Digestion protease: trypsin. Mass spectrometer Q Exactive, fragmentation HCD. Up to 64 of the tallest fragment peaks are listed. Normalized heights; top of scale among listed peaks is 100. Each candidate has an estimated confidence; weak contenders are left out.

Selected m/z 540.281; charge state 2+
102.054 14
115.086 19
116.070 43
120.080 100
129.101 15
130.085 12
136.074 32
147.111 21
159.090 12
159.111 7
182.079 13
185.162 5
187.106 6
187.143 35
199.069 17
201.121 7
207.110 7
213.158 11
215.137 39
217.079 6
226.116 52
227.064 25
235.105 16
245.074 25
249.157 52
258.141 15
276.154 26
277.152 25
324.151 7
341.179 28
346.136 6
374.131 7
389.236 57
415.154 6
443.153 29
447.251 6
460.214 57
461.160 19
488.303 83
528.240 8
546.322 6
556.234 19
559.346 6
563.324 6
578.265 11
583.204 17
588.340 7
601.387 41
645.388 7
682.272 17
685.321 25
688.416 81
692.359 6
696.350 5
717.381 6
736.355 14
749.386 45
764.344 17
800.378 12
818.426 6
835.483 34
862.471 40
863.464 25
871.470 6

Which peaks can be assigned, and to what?
y1 +K: 147.111
y2 +E: 276.154
y3 +L: 389.236
y4 +V: 488.303
y5 +I: 601.387
y6 +S: 688.416
y7 +F: 835.483
b2 +ED: 245.074
y1-18: 129.101
y1-17: 130.085
y2-18: 258.141
b2-18: 227.064
b3-18: 374.131
b4-18: 461.160
a1: 102.054
a2: 217.079
imm. F: 120.080

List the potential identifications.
{"EDFSIVLEK": 0.99}

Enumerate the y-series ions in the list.
y1, y2, y3, y4, y5, y6 and y7.

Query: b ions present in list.
b2.

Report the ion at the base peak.
That peak, m/z 120.080, is imm. F: the immonium ion of phenylalanine.